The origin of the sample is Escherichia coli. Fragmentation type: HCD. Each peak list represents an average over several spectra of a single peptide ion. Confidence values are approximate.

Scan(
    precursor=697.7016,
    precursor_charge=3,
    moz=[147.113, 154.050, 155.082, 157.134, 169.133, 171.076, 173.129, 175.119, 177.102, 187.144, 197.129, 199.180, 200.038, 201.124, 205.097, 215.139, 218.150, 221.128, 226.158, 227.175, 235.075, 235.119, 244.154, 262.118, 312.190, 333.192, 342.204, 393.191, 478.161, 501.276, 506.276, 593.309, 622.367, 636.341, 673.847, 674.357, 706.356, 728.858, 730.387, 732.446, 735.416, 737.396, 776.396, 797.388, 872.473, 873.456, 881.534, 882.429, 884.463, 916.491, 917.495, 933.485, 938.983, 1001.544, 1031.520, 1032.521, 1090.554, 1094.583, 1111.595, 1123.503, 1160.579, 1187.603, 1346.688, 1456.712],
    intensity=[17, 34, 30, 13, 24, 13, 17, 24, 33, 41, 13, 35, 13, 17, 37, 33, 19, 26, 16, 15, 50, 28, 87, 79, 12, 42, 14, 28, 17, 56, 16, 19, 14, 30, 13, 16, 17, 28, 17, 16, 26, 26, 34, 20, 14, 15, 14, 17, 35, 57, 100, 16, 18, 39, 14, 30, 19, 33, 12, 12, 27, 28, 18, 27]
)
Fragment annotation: 501.276 y10++, 187.144 a2, 1001.544 y10, 776.396 y8, 215.139 b2, 1187.603 b11, 728.858 y14++, 1456.712 y14, 797.388 y15++, 1090.554 b10, 218.150 y2, 938.983 y18++, 147.113 y1, 201.124 y2-NH3, 732.446 b7, 197.129 b2-H2O
Best match: TLIAVHPENDPKGEGMAIAK
ID confidence: 0.99
PTMs: none
Molecular formula: C91H151N25O29S
Monoisotopic mass: 2090.0830 Da
Matched intensity: 25%
Backbone bonds with an ion: 9 of 19
Species: Escherichia coli